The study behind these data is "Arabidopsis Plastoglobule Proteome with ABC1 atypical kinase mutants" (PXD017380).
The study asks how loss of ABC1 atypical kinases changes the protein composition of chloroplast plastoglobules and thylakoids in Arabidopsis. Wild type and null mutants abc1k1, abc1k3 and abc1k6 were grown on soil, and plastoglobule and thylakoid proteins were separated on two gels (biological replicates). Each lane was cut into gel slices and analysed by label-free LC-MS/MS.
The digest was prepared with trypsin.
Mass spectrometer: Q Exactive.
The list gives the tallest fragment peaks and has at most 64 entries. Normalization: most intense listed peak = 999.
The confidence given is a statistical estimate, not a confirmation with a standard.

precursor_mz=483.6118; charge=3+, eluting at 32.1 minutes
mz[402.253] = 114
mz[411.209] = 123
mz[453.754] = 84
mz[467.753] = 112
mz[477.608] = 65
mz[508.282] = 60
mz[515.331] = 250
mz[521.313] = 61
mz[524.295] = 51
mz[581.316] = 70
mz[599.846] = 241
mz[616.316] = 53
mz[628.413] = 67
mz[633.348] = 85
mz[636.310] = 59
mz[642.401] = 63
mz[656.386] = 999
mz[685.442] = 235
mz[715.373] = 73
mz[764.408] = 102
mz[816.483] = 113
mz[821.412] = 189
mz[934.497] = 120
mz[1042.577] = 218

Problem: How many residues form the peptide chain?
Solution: Number of residues: 12.

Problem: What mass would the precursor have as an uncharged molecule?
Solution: (m/z − 1.00728) × 3 = 1447.814 Da.

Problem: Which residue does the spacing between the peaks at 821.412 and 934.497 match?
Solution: The match is leucine or isoleucine (L/I): gap 113.085, residue mass 113.084.

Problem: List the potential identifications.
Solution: HLRPEMGLLNIR 99%

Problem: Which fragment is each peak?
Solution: y3 402.253 | b7^2+ 411.209 | b8^2+ 467.753 | precursor-H2O^3+ 477.608 | y4 515.331 | b9^2+ 524.295 | b10^2+ 581.316 | y10^2+ 599.846 | b5-NH3 616.316 | y5 628.413 | b5 633.348 | y11^2+ 656.386 | y6 685.442 | y7 816.483 | b7 821.412 | b8 934.497 | y9 1042.577

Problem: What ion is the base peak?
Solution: The ion at m/z 656.386 is y11^2+, corresponding to the last 11 residues (LRPEMGLLNIR), charge 2+.

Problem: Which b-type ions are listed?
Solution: b5, b7, b8, b9 and b10.

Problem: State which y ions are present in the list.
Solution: y3, y4, y5, y6, y7, y9, y10 and y11.

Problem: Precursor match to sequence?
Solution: The mass error is +3.7 ppm, as the calculated m/z is 483.6100.